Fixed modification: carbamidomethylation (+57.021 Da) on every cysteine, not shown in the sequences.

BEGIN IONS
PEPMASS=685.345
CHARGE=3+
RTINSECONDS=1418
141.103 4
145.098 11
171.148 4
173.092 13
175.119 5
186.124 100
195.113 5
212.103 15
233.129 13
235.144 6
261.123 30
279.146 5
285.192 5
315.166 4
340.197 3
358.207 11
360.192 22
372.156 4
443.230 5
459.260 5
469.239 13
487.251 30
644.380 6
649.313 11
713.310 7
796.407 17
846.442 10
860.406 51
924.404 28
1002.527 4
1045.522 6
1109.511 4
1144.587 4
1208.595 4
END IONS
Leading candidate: ATGKEPYVVGKPNPM[Oxidation]M[Oxidation]FR
Conf.: 99%
Mods: oxidation on M15 and oxidation on M16
Monoisotopic mass: 2053.0125 Da
Matched intensity: 59%
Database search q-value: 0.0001
Fragment annotation: 860.406 (y7-CH4SO), 487.251 (b5), 924.404 (y7), 360.192 (int. PYV), 212.103 (b3-H2O), 469.239 (b5-H2O), 173.092 (b2), 145.098 (a2), 358.207 (b4), 649.313 (y5-CH4SO), 846.442 (b8), 713.310 (y5), 1045.522 (y9-CH4SO), 644.380 (int. PYVVGK), 285.192 (int. VGK), 175.119 (y1), 459.260 (int. PYVV), 315.166 (int. GKE), 1002.527 (b10), 1109.511 (y9), 1208.595 (y10), 1144.587 (y10-CH4SO), 340.197 (b4-H2O)

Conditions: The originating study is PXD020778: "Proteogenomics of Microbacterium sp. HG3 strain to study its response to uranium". The material is from Microbacterium sp. Proteins were separated by SDS-PAGE, gel bands were excised and digested with trypsin, and peptides were analysed by nanoLC-MS/MS with a 180-min gradient on a Q Exactive HF. The protein sample was treated with trypsin for digestion. Spectrometer: Q Exactive HF.